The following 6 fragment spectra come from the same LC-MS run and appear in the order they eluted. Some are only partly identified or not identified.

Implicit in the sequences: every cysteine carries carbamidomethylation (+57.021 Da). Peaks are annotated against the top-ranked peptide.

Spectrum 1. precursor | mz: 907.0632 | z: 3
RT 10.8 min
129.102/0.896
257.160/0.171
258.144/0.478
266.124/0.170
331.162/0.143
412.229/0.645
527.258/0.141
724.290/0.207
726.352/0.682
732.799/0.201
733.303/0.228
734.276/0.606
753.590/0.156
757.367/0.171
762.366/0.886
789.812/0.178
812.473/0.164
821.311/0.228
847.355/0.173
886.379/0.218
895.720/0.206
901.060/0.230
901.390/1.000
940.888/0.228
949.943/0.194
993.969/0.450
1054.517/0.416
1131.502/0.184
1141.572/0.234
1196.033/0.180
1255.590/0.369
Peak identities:
412.229 → y3
527.258 → y4
726.352 → y6
1054.517 → y9
1141.572 → y10
1255.590 → y11
949.943 → y17 2+
331.162 → b3
734.276 → b7
821.311 → b8
732.799 → b14 2+
789.812 → b15 2+
940.888 → b18 2+
129.102 → y1-H2O
257.160 → y2-H2O
258.144 → y2-NH3
724.290 → b14-NH3 2+
901.060 → prec-H2O 3+
901.390 → prec-NH3 3+
266.124 → int. HQ
733.303 → b14 2+ isotope
Potential peptides:
#1 KSDGACDSPSSDKENSSQIAQDHQK, probability 0.90
Theoretical neutral mass: 2718.1787 Da; Explained intensity: 73%; Bonds covered: 10 of 24; Protein's organism: Homo sapiens

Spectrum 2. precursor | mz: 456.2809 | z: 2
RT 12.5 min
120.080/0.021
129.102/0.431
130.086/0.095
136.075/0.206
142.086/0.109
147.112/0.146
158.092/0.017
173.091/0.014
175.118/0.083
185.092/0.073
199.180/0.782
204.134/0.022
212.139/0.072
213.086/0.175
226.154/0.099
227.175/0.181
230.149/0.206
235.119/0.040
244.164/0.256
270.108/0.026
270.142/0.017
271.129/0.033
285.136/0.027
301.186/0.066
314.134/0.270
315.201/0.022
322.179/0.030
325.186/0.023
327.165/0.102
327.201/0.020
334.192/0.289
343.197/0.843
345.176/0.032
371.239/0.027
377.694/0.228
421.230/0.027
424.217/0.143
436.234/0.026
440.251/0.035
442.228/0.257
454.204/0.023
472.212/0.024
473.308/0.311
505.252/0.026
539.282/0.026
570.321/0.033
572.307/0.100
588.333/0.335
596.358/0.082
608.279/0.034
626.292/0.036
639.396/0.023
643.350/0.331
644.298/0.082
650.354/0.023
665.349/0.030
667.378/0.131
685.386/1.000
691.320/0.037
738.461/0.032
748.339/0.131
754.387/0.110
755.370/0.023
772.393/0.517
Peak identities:
147.112 → y1
588.333 → y5
685.386 → y6
343.197 → y6 2+
227.175 → b2
129.102 → y1-H2O
130.086 → y1-NH3
570.321 → y5-H2O
667.378 → y6-H2O
334.192 → y6-H2O 2+
199.180 → a2
442.228 → int. AQIE
539.282 → int. PAQIE
Potential peptides:
#1 LLPAQIEK, probability 0.70

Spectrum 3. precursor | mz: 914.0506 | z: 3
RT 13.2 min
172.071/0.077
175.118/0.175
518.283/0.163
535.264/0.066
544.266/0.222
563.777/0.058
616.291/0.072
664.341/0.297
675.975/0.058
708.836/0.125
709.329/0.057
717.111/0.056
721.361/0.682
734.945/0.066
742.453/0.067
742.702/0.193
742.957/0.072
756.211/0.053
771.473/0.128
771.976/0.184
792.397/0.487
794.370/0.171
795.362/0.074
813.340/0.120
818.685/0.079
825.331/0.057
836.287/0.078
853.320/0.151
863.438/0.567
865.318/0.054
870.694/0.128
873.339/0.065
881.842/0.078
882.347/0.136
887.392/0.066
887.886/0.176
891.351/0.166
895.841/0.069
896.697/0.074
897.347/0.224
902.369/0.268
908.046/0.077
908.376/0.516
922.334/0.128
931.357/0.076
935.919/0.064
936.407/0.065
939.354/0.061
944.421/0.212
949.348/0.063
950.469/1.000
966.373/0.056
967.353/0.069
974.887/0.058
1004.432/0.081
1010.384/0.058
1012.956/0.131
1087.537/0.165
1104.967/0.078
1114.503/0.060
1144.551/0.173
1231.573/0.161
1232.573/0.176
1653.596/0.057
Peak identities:
175.118 → y1
664.341 → y6
721.361 → y7
792.397 → y8
863.438 → y9
950.469 → y10
1087.537 → y11
544.266 → y11 2+
1144.551 → y12
1231.573 → y13
616.291 → y13 2+
708.836 → y15 2+
794.370 → y17 2+
887.392 → y19 2+
944.421 → y20 2+
1012.956 → y21 2+
818.685 → y25 3+
172.071 → b2
853.320 → b8
967.353 → b9
1653.596 → b17
895.841 → b18 2+
939.354 → b19 2+
974.887 → b20 2+
1010.384 → b21 2+
535.264 → y11-H2O 2+
563.777 → y12-H2O 2+
935.919 → y20-NH3 2+
1004.432 → y21-NH3 2+
1104.967 → y23-NH3 2+
836.287 → b8-NH3
949.348 → b9-H2O
966.373 → b20-NH3 2+
908.046 → prec-H2O 3+
908.376 → prec-NH3 3+
1232.573 → y13 isotope
Potential peptides:
#1 NGDNNSNHNGEGNGQSGHSAAGPGFTSR, probability 0.99
Theoretical neutral mass: 2739.1366 Da; Explained intensity: 69%; Bonds covered: 16 of 27; Protein's organism: Homo sapiens

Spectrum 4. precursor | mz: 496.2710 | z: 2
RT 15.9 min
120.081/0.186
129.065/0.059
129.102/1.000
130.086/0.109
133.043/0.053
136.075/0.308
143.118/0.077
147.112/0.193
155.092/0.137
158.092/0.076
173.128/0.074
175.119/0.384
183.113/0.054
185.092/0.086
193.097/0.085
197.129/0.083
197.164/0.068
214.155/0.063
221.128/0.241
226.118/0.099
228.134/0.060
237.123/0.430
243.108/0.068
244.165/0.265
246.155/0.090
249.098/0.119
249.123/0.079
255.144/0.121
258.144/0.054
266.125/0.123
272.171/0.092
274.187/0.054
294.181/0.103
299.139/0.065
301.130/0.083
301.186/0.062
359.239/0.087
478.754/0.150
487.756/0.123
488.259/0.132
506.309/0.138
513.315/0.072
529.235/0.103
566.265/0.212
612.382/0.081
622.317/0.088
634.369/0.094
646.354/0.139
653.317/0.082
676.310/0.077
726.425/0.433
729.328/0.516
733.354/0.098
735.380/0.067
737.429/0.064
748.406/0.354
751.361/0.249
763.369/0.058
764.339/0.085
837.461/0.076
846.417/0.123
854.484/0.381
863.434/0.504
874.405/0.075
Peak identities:
175.119 → y1
246.155 → y2
359.239 → y3
506.309 → y4
634.369 → y5
748.406 → y6
863.434 → y7
158.092 → y1-NH3
846.417 → y7-NH3
226.118 → b2-H2O
487.756 → prec-NH3 2+
120.081 → imm. F
488.259 → prec-NH3 2+ isotope
Potential peptides:
#1 KDNQFLAR, probability 0.99
Theoretical neutral mass: 990.5247 Da; Explained intensity: 24%; Bonds covered: 7 of 7; Protein's organism: Homo sapiens

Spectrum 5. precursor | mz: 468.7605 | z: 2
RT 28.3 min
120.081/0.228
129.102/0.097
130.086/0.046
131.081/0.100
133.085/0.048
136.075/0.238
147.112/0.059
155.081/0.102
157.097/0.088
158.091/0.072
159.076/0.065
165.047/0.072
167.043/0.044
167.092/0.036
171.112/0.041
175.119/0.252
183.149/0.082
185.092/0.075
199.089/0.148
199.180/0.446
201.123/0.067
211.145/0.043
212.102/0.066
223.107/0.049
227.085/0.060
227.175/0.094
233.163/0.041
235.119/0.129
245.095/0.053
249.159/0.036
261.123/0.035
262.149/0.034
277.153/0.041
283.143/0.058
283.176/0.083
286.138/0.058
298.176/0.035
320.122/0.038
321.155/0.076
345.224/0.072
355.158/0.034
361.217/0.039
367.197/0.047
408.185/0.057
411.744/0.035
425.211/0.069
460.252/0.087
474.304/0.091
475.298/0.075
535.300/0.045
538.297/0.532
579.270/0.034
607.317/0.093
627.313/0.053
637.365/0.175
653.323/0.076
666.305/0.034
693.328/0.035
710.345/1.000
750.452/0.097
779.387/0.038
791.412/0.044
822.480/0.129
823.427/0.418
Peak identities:
175.119 → y1
425.211 → y3
538.297 → y4
653.323 → y5
710.345 → y6
823.427 → y7
227.175 → b2
158.091 → y1-NH3
321.155 → y2-NH3
408.185 → y3-NH3
199.180 → a2
171.112 → int. LG
201.123 → int. LS
286.138 → int. LGD
136.075 → imm. Y
Potential peptides:
#1 ILGDLSYR, probability 0.99
Theoretical neutral mass: 935.5076 Da; Explained intensity: 51%; Bonds covered: 6 of 7; Protein's organism: Homo sapiens

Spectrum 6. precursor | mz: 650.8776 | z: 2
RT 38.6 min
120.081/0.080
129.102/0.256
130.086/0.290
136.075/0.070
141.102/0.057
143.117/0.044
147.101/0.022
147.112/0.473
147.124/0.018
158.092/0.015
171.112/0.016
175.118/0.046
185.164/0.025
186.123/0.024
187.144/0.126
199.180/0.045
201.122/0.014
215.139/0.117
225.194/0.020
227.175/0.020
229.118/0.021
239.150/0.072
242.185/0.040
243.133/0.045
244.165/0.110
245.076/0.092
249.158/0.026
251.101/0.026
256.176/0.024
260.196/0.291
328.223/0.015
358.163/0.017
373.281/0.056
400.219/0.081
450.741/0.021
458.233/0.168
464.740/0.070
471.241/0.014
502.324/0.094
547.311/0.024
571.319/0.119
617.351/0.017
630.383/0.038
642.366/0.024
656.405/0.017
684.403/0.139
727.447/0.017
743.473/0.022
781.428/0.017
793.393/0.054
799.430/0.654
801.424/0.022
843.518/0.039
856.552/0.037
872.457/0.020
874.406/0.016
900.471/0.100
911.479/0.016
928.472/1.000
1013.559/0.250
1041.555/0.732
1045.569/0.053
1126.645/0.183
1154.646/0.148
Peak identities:
147.112 → y1
260.196 → y2
373.281 → y3
502.324 → y4
617.351 → y5
843.518 → y7
1045.569 → y9
256.176 → b2
458.233 → b4
571.319 → b5
684.403 → b6
799.430 → b7
400.219 → b7 2+
928.472 → b8
464.740 → b8 2+
1041.555 → b9
1154.646 → b10
129.102 → y1-H2O
130.086 → y1-NH3
242.185 → y2-H2O
239.150 → b2-NH3
656.405 → a6
900.471 → a8
1013.559 → a9
1126.645 → a10
642.366 → prec-NH3 2+
199.180 → int. LL-CO
201.122 → int. DL-CO
215.139 → int. EL-CO
227.175 → int. LL
229.118 → int. DL
243.133 → int. EL
245.076 → int. DE
471.241 → int. LLDE
Potential peptides:
#1 VRSDLLDELIK, probability 0.99
Theoretical neutral mass: 1299.7398 Da; Explained intensity: 84%; Bonds covered: 8 of 10; Protein's organism: Homo sapiens

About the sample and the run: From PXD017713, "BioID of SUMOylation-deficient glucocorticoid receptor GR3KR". The biological material was derived from Homo sapiens. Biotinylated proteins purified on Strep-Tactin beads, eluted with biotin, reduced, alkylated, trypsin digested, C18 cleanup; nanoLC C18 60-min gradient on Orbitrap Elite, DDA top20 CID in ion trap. Sample conditions: strain: Flp-In 293 T-REx; material: cells; genotype: BirA*-GR3KR SUMOylation-deficient glucocorticoid receptor (K277,293,703R), tetracycline-inducible; treatment: dexamethasone; time: 6 h; extract: Strep-Tactin biotin pull-down. Digestion of the proteins employed trypsin. Instrument used: LTQ Orbitrap Elite. Fragmentation used: HCD.